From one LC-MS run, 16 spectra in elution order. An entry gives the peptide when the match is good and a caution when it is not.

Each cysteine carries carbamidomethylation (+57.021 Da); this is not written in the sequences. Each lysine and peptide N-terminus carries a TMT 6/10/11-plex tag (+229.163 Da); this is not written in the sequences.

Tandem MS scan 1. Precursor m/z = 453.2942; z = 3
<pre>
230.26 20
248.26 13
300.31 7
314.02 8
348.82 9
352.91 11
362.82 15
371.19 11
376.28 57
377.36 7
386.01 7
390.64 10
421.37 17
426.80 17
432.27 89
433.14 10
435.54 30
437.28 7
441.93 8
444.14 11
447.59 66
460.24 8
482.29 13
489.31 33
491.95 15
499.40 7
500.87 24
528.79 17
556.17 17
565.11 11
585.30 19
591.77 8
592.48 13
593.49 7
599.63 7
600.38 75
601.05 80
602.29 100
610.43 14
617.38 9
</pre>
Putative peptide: RLQNQLK
Conf.: 0.99
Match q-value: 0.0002
Peak annotations: b4++ at 371.19; y1+ at 376.28; y1+ M+1 at 377.36; b5++ at 435.54; prec-H2O+++ at 447.59; b2-NH3+ at 482.29; y2+ at 489.31; b6++ at 491.95; b2+ at 499.40; b3-NH3+ at 610.43; y3+ at 617.38

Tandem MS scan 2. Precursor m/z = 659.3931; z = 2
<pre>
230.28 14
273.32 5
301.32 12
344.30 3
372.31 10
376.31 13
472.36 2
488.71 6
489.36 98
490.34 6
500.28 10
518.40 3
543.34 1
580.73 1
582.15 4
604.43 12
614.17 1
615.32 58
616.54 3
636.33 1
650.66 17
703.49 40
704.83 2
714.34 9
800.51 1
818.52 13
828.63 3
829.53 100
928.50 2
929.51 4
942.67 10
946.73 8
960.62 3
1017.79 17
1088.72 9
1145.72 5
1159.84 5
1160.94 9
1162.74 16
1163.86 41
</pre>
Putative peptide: AAQDVDLK
Conf.: 0.99
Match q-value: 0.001
Peak annotations: a1+ at 273.32; b1+ at 301.32; a2+ at 344.30; b2+ at 372.31; y1+ at 376.31; y2+ at 489.36; y2+ M+1 at 490.34; b3+ at 500.28; y3+ at 604.43; b4+ at 615.32; prec-H2O++ at 650.66; y4+ at 703.49; b5+ at 714.34; y5-H2O+ at 800.51; y5+ at 818.52; b6+ at 829.53; y6-H2O+ at 928.50; y6-NH3+ at 929.51; b7+ at 942.67; y6+ at 946.73; y7+ at 1017.79

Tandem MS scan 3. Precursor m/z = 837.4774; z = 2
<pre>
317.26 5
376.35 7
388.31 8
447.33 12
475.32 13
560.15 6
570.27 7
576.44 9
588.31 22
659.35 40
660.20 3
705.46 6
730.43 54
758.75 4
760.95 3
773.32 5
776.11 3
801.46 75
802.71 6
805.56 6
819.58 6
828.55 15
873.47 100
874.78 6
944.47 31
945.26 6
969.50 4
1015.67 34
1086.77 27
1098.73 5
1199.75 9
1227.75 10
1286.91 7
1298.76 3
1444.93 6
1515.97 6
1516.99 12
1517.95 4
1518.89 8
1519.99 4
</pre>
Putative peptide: SASLAAAPAEEAK
Conf.: 0.99
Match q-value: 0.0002
Peak annotations: b1+ at 317.26; y1+ at 376.35; b2+ at 388.31; y2+ or a3+ at 447.33; b3+ at 475.32; b4-H2O+ at 570.27; y3+ at 576.44; b4+ at 588.31; b5+ at 659.35; b5+ M+1 at 660.20; y4+ at 705.46; b6+ at 730.43; b7+ at 801.46; prec-H2O++ at 828.55; y6+ at 873.47; y7+ at 944.47; b9+ at 969.50; y8+ at 1015.67; y9+ at 1086.77; b10+ at 1098.73; y10+ at 1199.75; b11+ at 1227.75; y11+ at 1286.91; b12+ at 1298.76

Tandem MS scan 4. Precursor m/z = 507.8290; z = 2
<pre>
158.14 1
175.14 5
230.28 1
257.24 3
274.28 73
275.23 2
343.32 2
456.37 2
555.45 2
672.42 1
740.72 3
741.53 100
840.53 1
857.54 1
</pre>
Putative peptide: LIVADVR
Conf.: 0.99
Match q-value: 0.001
Peak annotations: y1-NH3+ at 158.14; y1+ at 175.14; y2-NH3+ at 257.24; y2+ at 274.28; b1+ at 343.32; b2+ at 456.37; b3+ at 555.45; y6+ at 672.42; b5+ at 741.53; b6+ at 840.53

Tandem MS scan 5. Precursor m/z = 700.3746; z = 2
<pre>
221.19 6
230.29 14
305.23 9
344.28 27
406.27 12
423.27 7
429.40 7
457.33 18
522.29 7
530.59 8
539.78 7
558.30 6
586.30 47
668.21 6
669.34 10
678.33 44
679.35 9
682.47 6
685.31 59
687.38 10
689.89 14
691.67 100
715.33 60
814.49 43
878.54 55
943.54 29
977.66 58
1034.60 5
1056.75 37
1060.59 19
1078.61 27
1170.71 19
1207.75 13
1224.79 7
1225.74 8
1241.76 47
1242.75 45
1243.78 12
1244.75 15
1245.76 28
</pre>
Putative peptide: NLEEYVTFR
Conf.: 0.99
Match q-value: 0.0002
Peak annotations: y2-NH3+ at 305.23; b1+ at 344.28; y3-NH3+ at 406.27; y3+ at 423.27; a2+ at 429.40; b2+ at 457.33; y4+ at 522.29; a3+ at 558.30; b3+ at 586.30; y5+ at 685.31; prec-H2O++ at 691.67; b4+ at 715.33; y6+ at 814.49; b5+ at 878.54; y7+ at 943.54; b6+ at 977.66; y8+ at 1056.75; b7-H2O+ at 1060.59; b7+ at 1078.61; b8-H2O+ at 1207.75; b8+ at 1225.74

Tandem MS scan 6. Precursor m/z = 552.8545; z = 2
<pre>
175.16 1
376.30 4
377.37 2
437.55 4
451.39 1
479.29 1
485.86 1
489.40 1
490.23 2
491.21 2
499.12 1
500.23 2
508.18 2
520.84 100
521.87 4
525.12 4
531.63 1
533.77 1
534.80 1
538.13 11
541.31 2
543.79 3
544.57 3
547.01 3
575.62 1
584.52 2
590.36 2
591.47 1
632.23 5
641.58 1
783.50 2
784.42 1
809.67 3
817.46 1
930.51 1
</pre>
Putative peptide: M(ox)ILTLLR
Conf.: 0.65
Other possibilities: M(ox)LLTLIR (confidence 0.20)
These differ only by I and L, which have the same mass.
Peak annotations (best match): prec-H2O++ at 543.79

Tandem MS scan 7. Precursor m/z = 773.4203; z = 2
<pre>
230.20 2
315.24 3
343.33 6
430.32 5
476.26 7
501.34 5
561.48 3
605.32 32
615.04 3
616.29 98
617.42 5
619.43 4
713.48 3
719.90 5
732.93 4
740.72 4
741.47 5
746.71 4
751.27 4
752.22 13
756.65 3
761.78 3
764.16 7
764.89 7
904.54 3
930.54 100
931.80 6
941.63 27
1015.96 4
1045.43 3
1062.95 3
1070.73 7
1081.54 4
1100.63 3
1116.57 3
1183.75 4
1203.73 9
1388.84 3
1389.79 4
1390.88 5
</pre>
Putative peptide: LSADPLDEITSR
Conf.: 0.99
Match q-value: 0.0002
Peak annotations: a1+ at 315.24; b1+ at 343.33; b2+ at 430.32; y4+ at 476.26; b3+ at 501.34; y5+ at 605.32; b4+ at 616.29; b4+ M+1 at 617.42; b5+ at 713.48; y8+ at 930.54; b7+ at 941.63; y9+ at 1045.43; b8+ at 1070.73; y10+ at 1116.57; b9+ at 1183.75; y11+ at 1203.73

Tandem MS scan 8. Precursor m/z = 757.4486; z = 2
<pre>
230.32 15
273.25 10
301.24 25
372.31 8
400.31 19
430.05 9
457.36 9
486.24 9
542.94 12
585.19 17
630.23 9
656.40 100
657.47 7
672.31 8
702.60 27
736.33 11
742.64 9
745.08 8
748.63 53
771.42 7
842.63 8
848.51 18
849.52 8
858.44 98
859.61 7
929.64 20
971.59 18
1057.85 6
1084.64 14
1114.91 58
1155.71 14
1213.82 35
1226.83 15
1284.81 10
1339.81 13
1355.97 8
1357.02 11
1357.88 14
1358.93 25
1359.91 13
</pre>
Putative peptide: AVGQSADLLAALR
Conf.: 0.99
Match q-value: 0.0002
Peak annotations: a1+ at 273.25; b1+ at 301.24; a2+ at 372.31; b2+ at 400.31; b3+ at 457.36; b4+ at 585.19; y6+ at 656.40; y6+ M+1 at 657.47; b5+ at 672.31; prec-H2O++ at 748.63; y7+ at 771.42; y8+ at 842.63; b7+ at 858.44; b7+ M+1 at 859.61; y9+ at 929.64; b8+ at 971.59; y10+ at 1057.85; b9+ at 1084.64; y11+ at 1114.91; b10+ at 1155.71; y12+ at 1213.82; b11+ at 1226.83; b12+ at 1339.81

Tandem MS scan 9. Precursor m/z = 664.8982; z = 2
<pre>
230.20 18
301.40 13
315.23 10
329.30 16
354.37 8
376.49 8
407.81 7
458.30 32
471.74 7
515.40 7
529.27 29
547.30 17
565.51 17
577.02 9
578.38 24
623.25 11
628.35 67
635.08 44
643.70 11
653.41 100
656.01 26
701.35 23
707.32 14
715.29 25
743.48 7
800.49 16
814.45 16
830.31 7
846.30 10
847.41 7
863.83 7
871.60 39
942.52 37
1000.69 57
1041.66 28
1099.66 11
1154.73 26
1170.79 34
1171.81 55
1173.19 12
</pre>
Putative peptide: VEAVWQVLR
Conf.: 0.99
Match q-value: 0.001
Peak annotations: a1+ at 301.40; b1+ at 329.30; b2+ at 458.30; y4+ at 515.40; b3+ at 529.27; b4+ at 628.35; prec-H2O++ at 656.01; y5+ at 701.35; y6+ at 800.49; b5+ at 814.45; y7+ at 871.60; b6+ at 942.52; y8+ at 1000.69; b7+ at 1041.66; b8+ at 1154.73

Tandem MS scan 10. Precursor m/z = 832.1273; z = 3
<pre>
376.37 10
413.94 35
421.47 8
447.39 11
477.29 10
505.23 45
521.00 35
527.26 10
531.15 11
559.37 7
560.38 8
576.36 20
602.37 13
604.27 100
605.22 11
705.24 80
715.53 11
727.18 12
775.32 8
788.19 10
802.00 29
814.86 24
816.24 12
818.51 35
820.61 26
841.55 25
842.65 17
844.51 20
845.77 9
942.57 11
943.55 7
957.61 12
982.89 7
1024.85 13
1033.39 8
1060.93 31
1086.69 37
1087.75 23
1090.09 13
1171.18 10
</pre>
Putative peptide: EGM(ox)LVADVGYGSQTPIALAK
Conf.: 0.90
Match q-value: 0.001
Peak annotations: y1+ at 376.37; y6++ at 421.47; y2+ at 447.39; b9++ at 559.37; y3+ at 560.38; b5+ at 775.32; b14-H2O++ or a6+ at 818.51; y6+ at 841.55; y6+ M+1 at 842.65; y7+ at 942.57; y17-H2O++ at 957.61; b18++ at 1024.85

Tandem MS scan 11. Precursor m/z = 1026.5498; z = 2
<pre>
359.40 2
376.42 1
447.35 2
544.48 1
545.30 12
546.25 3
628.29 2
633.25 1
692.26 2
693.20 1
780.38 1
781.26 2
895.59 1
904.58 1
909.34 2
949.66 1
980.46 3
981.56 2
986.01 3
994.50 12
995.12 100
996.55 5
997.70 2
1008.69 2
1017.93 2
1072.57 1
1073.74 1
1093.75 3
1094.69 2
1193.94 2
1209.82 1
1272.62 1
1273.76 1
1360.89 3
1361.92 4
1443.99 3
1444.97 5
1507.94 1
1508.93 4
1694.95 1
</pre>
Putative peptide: EADM(ox)PAVLAEFWAK
Conf.: 0.90
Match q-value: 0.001
Peak annotations: y2+ at 447.35; b3+ at 545.30; b3+ M+1 at 546.25; y5+ at 909.34; y6+ at 980.46; y6+ M+1 at 981.56; b8+ at 1072.57; y7+ at 1093.75; y7+ M+1 at 1094.69; b10+ at 1272.62; b10+ M+1 at 1273.76; y10+ at 1360.89

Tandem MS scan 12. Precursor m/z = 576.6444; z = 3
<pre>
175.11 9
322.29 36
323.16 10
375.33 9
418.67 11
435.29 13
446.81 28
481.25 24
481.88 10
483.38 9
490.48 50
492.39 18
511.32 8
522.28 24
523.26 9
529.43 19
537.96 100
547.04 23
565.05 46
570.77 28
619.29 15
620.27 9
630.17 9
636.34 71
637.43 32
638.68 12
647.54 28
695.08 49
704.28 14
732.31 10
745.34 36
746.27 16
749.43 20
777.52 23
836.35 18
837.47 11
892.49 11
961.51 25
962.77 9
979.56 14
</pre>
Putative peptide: DALTDFSINSLFR
Conf.: 0.99
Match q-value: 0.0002
Peak annotations: y1+ at 175.11; y2+ at 322.29; y6++ at 375.33; y7++ at 418.67; y3+ at 435.29; b6++ at 446.81; b7-H2O++ at 481.25; y8-H2O++ at 483.38; b7++ at 490.48; y8++ at 492.39; b3-H2O+ at 511.32; y4+ at 522.28; y4+ M+1 at 523.26; b3+ at 529.43; b8-H2O++ at 537.96; b8++ at 547.04; prec-H2O+++ at 570.77; y5-NH3+ at 619.29; b4+ at 630.17; y5+ at 636.34; y5+ M+1 at 637.43; b10++ at 647.54; b11-H2O++ at 695.08; b11++ at 704.28; b5+ at 745.34; b5+ M+1 at 746.27; y6+ at 749.43; b12++ at 777.52; y7+ at 836.35; y7+ M+1 at 837.47; b6+ at 892.49; b7-H2O+ at 961.51; b7+ at 979.56

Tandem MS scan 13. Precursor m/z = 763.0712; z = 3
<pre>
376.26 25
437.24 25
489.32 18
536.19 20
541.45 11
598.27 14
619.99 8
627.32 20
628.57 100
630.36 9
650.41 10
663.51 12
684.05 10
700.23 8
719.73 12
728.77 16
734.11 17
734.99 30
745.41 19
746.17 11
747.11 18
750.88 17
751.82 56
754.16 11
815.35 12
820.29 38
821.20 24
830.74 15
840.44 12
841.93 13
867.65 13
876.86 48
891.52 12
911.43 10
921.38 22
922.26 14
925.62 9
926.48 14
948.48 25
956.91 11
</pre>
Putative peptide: GELVPWGLDGLTGNIVDM(ox)R
Conf.: 0.90
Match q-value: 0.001
Peak annotations: y3+ at 437.24; y4+ at 536.19; b10++ at 627.32; b4+ at 628.57; b11++ at 684.05; y7+ at 820.29; y7+ M+1 at 821.20; y15++ at 830.74; b15-H2O++ at 867.65; b15++ at 876.86; b6+ at 911.43; y8+ at 921.38; y8+ M+1 at 922.26

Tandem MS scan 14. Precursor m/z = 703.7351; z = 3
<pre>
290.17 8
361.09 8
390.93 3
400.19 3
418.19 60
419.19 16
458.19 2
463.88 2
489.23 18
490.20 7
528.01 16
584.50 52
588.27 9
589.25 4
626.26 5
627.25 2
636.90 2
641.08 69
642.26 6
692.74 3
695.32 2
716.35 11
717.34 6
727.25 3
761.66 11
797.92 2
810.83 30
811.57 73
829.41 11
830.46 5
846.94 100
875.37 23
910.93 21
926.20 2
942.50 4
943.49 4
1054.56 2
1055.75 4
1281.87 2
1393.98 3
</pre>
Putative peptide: IDPATAQQLLLQVAGADR
Conf.: 0.99
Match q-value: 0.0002
Peak annotations: y2+ at 290.17; y3+ at 361.09; y4-H2O+ at 400.19; y4+ at 418.19; y4+ M+1 at 419.19; b2+ at 458.19; y5+ at 489.23; y5+ M+1 at 490.20; b8++ or y10++ at 528.01; b9++ at 584.50; y6+ at 588.27; y6+ M+1 at 589.25; b4+ at 626.26; b4+ M+1 at 627.25; b10++ at 641.08; y7+ at 716.35; y7+ M+1 at 717.34; b5+ at 727.25; b12++ at 761.66; b13++ at 810.83; y8+ at 829.41; y8+ M+1 at 830.46; b14++ at 846.94; b16++ at 910.93; y9+ at 942.50; b8+ at 1054.56; y10+ at 1055.75; b11+ at 1393.98

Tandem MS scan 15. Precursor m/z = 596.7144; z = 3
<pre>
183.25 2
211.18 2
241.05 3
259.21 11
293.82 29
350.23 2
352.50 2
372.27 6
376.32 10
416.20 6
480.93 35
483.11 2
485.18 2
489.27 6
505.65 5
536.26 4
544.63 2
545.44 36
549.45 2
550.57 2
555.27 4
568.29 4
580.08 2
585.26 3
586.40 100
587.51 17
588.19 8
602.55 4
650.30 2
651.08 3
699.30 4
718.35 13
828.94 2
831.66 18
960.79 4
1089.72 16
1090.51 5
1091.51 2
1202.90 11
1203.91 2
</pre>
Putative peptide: VLLYLEELPLK
Conf.: 0.99
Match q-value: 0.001
Peak annotations: y3++ at 293.82; y4++ at 350.23; y1+ at 376.32; b5++ at 416.20; b6++ at 480.93; y2+ at 489.27; b7++ at 545.44; b3+ at 555.27; y3-H2O+ at 568.29; y3+ at 586.40; y3+ M+1 at 587.51; b4+ at 718.35; b5+ at 831.66; b6+ at 960.79; b7+ at 1089.72; b8+ at 1202.90; b8+ M+1 at 1203.91

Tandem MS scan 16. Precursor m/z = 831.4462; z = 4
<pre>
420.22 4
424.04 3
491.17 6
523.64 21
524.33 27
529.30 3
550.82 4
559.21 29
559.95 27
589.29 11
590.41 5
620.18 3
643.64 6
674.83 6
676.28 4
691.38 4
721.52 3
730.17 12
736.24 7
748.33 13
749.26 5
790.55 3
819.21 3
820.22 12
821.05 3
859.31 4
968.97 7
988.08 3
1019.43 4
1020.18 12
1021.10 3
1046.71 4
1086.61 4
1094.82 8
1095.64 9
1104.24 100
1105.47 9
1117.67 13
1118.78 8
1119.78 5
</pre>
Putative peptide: FLVSGGGQAAPAPVNENPLAALLSAGAEAGTSR
Conf.: 0.90
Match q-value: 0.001
Peak annotations: y4+ at 420.22; y5+ at 491.17; b10++ at 559.21; b3+ at 589.29; b3+ M+1 at 590.41; y6+ at 620.18; b4+ at 676.28; y7+ at 691.38; y8+ at 748.33; y8+ M+1 at 749.26; b6+ at 790.55; y9+ at 819.21; y11+ at 1019.43; b10+ at 1117.67; b10+ M+1 at 1118.78

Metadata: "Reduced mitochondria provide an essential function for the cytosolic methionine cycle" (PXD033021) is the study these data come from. Material from Paratrimastix pyriformis was analysed. Conditions of this sample: material: cells; tmt channels: differential centrifugation subcellular fractions (LOPIT). Proteins were proteolysed with trypsin. Fragmentation: CID; instrument: Orbitrap Fusion. Fragments were measured at unit resolution, so match them within 0.5 m/z.